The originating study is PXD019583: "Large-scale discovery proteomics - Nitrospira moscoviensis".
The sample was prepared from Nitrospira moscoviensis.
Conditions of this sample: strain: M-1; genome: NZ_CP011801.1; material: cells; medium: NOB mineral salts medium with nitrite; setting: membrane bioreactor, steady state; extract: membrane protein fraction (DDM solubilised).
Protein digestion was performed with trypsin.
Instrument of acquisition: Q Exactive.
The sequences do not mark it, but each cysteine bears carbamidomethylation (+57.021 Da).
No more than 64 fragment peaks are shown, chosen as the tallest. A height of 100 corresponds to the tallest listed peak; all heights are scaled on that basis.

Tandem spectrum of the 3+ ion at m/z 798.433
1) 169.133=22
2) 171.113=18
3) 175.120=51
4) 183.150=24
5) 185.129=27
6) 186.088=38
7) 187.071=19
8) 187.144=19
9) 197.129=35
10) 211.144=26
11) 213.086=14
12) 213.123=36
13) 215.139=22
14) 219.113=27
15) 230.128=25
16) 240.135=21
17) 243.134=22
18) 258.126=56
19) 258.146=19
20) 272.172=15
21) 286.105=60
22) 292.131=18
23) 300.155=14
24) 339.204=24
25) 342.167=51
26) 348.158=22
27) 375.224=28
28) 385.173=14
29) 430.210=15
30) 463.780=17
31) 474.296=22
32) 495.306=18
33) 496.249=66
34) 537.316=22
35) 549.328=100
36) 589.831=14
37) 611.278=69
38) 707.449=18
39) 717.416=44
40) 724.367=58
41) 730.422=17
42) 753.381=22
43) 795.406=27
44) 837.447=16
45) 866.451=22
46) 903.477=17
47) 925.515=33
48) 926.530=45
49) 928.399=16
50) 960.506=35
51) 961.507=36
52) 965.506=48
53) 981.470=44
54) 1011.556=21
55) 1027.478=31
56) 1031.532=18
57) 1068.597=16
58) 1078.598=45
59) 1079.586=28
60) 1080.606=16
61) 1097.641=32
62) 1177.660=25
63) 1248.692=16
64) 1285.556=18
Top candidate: [Formyl]-ALEEPIRQIVANAGGEGSVVVEK - more likely than not, 75%
Peak annotations:
1) 169.133=22 = ?
2) 171.113=18 = ?
3) 175.120=51 = ?
4) 183.150=24 = ?
5) 185.129=27 = a2+
6) 186.088=38 = internal-AGG
7) 187.071=19 = ?
8) 187.144=19 = ?
9) 197.129=35 = ?
10) 211.144=26 = ?
11) 213.086=14 = ?
12) 213.123=36 = b2+
13) 215.139=22 = ?
14) 219.113=27 = ?
15) 230.128=25 = ?
16) 240.135=21 = ?
17) 243.134=22 = ?
18) 258.126=56 = ?
19) 258.146=19 = y2-H2O+
20) 272.172=15 = ?
21) 286.105=60 = ?
22) 292.131=18 = ?
23) 300.155=14 = ?
24) 339.204=24 = ?
25) 342.167=51 = b3+
26) 348.158=22 = ?
27) 375.224=28 = y3+
28) 385.173=14 = ?
29) 430.210=15 = ?
30) 463.780=17 = ?
31) 474.296=22 = y4+
32) 495.306=18 = internal-PIRQ
33) 496.249=66 = ?
34) 537.316=22 = ?
35) 549.328=100 = ?
36) 589.831=14 = ?
37) 611.278=69 = ?
38) 707.449=18 = ?
39) 717.416=44 = y7+
40) 724.367=58 = ?
41) 730.422=17 = ?
42) 753.381=22 = ?
43) 795.406=27 = ?
44) 837.447=16 = b7+
45) 866.451=22 = ?
46) 903.477=17 = y9+
47) 925.515=33 = ?
48) 926.530=45 = ?
49) 928.399=16 = ?
50) 960.506=35 = y10+
51) 961.507=36 = y10+ M+1
52) 965.506=48 = b8+
53) 981.470=44 = ?
54) 1011.556=21 = ?
55) 1027.478=31 = ?
56) 1031.532=18 = y11+
57) 1068.597=16 = ?
58) 1078.598=45 = b9+
59) 1079.586=28 = ?
60) 1080.606=16 = ?
61) 1097.641=32 = ?
62) 1177.660=25 = b10+
63) 1248.692=16 = b11+
64) 1285.556=18 = ?